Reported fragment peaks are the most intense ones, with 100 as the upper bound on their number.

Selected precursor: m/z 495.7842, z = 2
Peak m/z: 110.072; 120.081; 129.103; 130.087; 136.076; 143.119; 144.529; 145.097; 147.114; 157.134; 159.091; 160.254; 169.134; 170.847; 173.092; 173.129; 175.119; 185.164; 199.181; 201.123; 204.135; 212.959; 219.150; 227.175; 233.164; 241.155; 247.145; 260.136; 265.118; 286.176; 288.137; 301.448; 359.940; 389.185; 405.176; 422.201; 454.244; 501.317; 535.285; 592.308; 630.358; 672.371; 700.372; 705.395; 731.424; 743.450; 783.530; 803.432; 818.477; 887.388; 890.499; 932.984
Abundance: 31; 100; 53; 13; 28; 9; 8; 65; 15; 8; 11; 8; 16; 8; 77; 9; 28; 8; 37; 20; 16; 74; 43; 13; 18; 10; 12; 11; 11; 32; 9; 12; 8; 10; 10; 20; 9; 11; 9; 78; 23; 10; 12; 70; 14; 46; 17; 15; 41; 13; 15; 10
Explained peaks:
* 147.114 = y1 +K
* 204.135 = y2 +G
* 422.201 = y3 +W(+31.99)
* 535.285 = y4 +L
* 592.308 = y5 +G
* 705.395 = y6 +L
* 818.477 = y7 +I
* 173.092 = b2 +TA
* 286.176 = b3 +I
* 129.103 = y1-H2O
* 130.087 = y1-NH3
* 405.176 = y3-NH3
* 145.097 = a2
* 389.185 = GLW(+31.99) internal
* 159.091 = W immonium
Top candidate: TAILGLW(+31.99)GK
How sure: 0.90
Could also be: n/a
Monoisotopic mass: 989.5546 Da | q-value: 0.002 | Residues the ladder does not order: T1-A2

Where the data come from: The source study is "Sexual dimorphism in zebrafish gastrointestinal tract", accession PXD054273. The biological source of the sample is Danio rerio. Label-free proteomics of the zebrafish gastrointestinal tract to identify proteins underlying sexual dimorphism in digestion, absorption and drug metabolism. Sample conditions: material: gastrointestinal tract. Protease used: trypsin. How were the spectra acquired? On Q Exactive HF, using HCD.